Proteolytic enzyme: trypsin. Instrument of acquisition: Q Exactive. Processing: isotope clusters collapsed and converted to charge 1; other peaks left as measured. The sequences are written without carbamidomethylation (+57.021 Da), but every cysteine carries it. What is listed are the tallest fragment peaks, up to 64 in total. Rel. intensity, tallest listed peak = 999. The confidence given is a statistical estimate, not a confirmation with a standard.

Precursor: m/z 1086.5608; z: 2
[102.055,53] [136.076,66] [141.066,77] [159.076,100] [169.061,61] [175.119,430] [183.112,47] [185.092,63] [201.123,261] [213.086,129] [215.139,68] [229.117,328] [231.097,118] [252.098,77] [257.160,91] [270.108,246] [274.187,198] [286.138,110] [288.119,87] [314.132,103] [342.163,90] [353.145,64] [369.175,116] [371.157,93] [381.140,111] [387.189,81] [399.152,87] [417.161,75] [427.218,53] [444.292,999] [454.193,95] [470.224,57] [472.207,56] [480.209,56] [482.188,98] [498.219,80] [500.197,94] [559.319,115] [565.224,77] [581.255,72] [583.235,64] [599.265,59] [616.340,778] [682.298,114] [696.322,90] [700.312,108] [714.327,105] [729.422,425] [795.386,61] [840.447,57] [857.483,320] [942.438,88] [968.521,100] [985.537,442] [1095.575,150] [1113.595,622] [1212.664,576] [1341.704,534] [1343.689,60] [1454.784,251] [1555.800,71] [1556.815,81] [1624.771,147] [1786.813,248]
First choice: VEGTETTLEVQQQLGDGIVR (very strong)
Intensity explained: 76%; Bonds covered: 15 of 19; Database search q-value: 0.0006; Observed mass: 2171.107 Da
Labelled peaks: 102.055 = E immonium; 141.066 = internal GT-18; 159.076 = internal GT; 175.119 = y1; 201.123 = a2; 213.086 = internal TE-18; 215.139 = internal TL; 229.117 = b2; 231.097 = internal TE; 257.160 = y2-17; 270.108 = internal EGT-18; 274.187 = y2; 286.138 = b3; 288.119 = internal EGT; 369.175 = b4-18; 387.189 = b4; 417.161 = internal EGTE; 444.292 = y4; 498.219 = b5-18; 559.319 = y5; 599.265 = b6-18; 616.340 = y6; 700.312 = b7-18; 729.422 = y7; 840.447 = y8-17; 857.483 = y8; 942.438 = b9-18; 968.521 = y9-17; 985.537 = y9; 1095.575 = y10-18; 1113.595 = y10; 1212.664 = y11; 1341.704 = y12; 1454.784 = y13